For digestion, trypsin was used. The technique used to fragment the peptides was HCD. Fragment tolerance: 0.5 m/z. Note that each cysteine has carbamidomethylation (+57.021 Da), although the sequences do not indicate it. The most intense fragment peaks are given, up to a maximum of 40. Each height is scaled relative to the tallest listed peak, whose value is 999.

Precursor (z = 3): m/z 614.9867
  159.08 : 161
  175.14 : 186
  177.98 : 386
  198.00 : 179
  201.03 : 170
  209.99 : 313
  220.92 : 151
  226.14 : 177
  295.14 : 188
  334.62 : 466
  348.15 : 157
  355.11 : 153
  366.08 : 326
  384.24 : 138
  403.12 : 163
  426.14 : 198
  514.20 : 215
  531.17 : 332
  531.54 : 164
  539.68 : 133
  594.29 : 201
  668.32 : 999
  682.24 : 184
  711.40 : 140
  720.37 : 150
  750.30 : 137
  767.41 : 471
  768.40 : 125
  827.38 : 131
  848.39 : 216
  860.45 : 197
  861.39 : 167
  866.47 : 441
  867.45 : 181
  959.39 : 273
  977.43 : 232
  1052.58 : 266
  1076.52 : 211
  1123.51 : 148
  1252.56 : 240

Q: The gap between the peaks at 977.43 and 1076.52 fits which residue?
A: The peaks are 99.09 apart, matching valine (V) with residue mass 99.07.

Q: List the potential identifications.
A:
  VEHPQEASVVVHQVER (prob. 0.99)

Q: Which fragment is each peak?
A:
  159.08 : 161 [?]
  175.14 : 186 [y1]
  177.98 : 386 [?]
  198.00 : 179 [?]
  201.03 : 170 [a2]
  209.99 : 313 [?]
  220.92 : 151 [?]
  226.14 : 177 [?]
  295.14 : 188 [?]
  334.62 : 466 [y5++]
  348.15 : 157 [b3-H2O]
  355.11 : 153 [?]
  366.08 : 326 [b3]
  384.24 : 138 [y6++]
  403.12 : 163 [y3]
  426.14 : 198 [?]
  514.20 : 215 [y4-NH3 or b14+++]
  531.17 : 332 [y4]
  531.54 : 164 [?]
  539.68 : 133 [?]
  594.29 : 201 [?]
  668.32 : 999 [y5]
  682.24 : 184 [?]
  711.40 : 140 [?]
  720.37 : 150 [b6]
  750.30 : 137 [y6-NH3]
  767.41 : 471 [y6]
  768.40 : 125 [y6 iso1]
  827.38 : 131 [?]
  848.39 : 216 [y7-H2O]
  860.45 : 197 [?]
  861.39 : 167 [?]
  866.47 : 441 [y7]
  867.45 : 181 [y7 iso1]
  959.39 : 273 [b9-H2O]
  977.43 : 232 [b9]
  1052.58 : 266 [y9]
  1076.52 : 211 [b10]
  1123.51 : 148 [y10]
  1252.56 : 240 [y11]

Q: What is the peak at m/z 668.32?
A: m/z 668.32 is labelled y5, which refers to the last 5 residues (HQVER), charge 1+.